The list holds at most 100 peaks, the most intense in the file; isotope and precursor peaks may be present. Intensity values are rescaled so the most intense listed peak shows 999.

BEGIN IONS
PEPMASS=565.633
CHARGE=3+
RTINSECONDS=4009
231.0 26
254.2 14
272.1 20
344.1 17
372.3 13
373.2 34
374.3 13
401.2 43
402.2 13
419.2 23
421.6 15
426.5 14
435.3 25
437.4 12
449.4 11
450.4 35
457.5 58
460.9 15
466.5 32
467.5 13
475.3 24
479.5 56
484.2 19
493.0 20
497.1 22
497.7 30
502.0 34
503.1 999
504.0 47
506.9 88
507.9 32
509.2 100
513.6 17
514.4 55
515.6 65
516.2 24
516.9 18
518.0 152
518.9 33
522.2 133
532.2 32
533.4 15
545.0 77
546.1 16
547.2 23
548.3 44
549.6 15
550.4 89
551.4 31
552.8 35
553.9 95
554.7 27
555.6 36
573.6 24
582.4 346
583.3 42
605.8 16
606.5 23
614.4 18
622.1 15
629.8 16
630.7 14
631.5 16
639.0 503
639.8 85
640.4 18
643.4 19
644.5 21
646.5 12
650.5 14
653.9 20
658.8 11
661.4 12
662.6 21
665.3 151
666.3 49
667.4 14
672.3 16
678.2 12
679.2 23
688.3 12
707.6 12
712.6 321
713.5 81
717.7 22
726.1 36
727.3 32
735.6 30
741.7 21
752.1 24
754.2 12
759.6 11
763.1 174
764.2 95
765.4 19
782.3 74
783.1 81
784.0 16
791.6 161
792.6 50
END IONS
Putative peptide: LGTFLENRVN(+0.98)DFLR [98%]
Calculated mass: 1693.8788 Da
Bond coverage: 9 of 13
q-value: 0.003
Protein match: Histone acetyltransferase p300 (EP300, Q09472)
Residues: 1298-1311
Precursor neutral mass: 1693.877 Da
Fragment matches: 272.1 is b3; 419.2 is b4; 435.3 is y3; 503.1 is y12-H2O(3+); 506.9 is b9-H2O(2+); 518.0 is y8(2+); 550.4 is y4; 551.4 is y4 isotope; 582.4 is y9(2+); 639.0 is y10(2+); 665.3 is y5; 666.3 is y5 isotope; 712.6 is y11(2+); 763.1 is y12(2+); 791.6 is y13(2+)

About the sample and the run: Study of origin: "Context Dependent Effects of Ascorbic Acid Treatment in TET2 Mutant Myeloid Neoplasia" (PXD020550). The sample derives from Homo sapiens. The study examines how ascorbic acid restores TET2 dioxygenase activity in TET2-mutant myeloid neoplasia and how lysine acetylation of TET2 modulates this effect. These runs are LC-MS/MS analyses of TET2 protein, ectopically expressed in HEK293T cells and immunoprecipitated, to map lysine acetylation sites. The peptides come from proteins digested with trypsin. Instrument = LTQ Orbitrap Elite; fragmentation = CID. MS2 resolution: low (0.5 m/z tolerance).